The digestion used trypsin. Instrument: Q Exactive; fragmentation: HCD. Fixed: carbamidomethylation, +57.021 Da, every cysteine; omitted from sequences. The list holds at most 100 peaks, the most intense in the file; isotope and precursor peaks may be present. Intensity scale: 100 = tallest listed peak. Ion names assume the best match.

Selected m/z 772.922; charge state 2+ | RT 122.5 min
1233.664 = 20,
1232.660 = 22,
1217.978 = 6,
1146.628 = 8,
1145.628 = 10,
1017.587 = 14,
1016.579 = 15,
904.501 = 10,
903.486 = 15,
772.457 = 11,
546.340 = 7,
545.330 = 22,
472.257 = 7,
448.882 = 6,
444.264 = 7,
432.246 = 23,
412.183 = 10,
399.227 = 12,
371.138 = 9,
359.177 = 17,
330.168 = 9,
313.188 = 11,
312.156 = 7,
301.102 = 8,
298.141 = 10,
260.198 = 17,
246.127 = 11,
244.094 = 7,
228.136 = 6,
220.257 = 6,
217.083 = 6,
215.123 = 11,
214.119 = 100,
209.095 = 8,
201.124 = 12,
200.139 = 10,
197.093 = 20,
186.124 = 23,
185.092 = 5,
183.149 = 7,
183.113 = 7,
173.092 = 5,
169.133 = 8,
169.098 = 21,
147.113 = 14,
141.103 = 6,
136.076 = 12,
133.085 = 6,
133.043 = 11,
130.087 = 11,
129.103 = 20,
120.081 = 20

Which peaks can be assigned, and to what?
y1-H2O	129.10
y1-NH3	130.09
y1	147.11
a2	186.12
b2-NH3	197.09
int. NI-CO	200.14
b2	214.12
b2 M+1	215.12
int. SE	217.08
int. NI	228.14
y2	260.20
int. SEI-H2O	312.16
b3	313.19
int. SEI	330.17
int. IMN	359.18
int. IIGD	399.23
y4	432.25
int. IMNI	472.26
y5	545.33
y9	1016.58
y9 M+1	1017.59
y10	1145.63
y10 M+1	1146.63
y11	1232.66
y11 M+1	1233.66

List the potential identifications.
VNVSEIMNIIGDIK
Certainty: confident, 99%

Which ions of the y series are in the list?
y1, y2, y4, y5, y9, y10 and y11.

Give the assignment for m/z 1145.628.
You are looking at y10 at m/z 1145.628, which corresponds to the last 10 residues (EIMNIIGDIK), charge 1+.

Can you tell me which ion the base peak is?
m/z 214.119 is labelled b2, which refers to the first 2 residues (VN), charge 1+.

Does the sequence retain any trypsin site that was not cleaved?
None were missed.